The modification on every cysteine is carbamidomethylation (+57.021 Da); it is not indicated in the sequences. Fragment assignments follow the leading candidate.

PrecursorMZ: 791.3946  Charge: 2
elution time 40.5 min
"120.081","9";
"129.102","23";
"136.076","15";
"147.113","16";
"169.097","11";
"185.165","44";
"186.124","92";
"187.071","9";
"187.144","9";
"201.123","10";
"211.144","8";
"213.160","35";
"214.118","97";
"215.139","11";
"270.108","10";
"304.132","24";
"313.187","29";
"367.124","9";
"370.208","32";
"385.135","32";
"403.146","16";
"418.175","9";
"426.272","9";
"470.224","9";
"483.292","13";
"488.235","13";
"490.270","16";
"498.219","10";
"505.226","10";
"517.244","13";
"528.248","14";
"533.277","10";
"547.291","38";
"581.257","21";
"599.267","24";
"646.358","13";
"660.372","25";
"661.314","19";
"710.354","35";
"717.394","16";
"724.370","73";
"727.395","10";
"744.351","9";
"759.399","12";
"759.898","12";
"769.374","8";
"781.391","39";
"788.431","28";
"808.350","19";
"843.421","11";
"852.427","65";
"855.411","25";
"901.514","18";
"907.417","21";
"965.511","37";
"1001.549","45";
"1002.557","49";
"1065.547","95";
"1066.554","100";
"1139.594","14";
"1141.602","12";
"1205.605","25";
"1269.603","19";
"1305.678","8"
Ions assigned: 147.113 -> y1, 528.248 -> y4, 724.370 -> y6, 855.411 -> y7, 1065.547 -> y9, 533.277 -> y9++, 1269.603 -> y11, 214.118 -> b2, 313.187 -> b3, 370.208 -> b4, 517.244 -> b5, 129.102 -> y1-H2O, 201.123 -> y2-NH3, 660.372 -> y6-CH4SO, 1001.549 -> y9-CH4SO, 1205.605 -> y11-CH4SO, 710.354 -> b7-NH3, 186.124 -> a2, 759.399 -> precursor-CH4SO++, 304.132 -> int VGM(ox), 136.076 -> Imm-Y, 759.898 -> precursor-CH4SO++ isotope, 1002.557 -> y9-CH4SO isotope, 1066.554 -> y9 isotope
Likeliest peptide: NVVGM(ox)PLMPVYM(ox)AK 0.99
Modifications: oxidation on M5 and oxidation on M12
Theoretical neutral mass: 1580.7765 Da
Precursor neutral mass: 1580.775 Da
Residues whose order the peaks leave open: N1-V2, P6-L7, P9-V10, Y11-A13

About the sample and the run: Proteolytic enzyme: trypsin. Tandem mass spectra were obtained on Orbitrap Exploris 480 by means of HCD fragmentation.